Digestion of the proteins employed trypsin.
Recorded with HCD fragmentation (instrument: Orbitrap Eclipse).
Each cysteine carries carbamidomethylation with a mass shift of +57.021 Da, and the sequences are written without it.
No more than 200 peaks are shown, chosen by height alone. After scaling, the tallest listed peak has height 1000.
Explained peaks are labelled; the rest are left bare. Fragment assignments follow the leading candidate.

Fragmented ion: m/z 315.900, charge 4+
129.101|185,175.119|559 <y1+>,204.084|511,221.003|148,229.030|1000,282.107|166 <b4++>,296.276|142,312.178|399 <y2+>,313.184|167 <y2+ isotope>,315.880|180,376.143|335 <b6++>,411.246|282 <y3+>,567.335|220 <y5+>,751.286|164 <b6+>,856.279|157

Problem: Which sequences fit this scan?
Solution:
- HCHQMGVVHR (99%)

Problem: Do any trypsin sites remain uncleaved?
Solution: Missed cleavages: none.

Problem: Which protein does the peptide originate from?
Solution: Calcium/calmodulin-dependent protein kinase type II subunit beta (CAMK2B, Q13554), residues 126 to 135 (not unique: other genes encoding it, 1).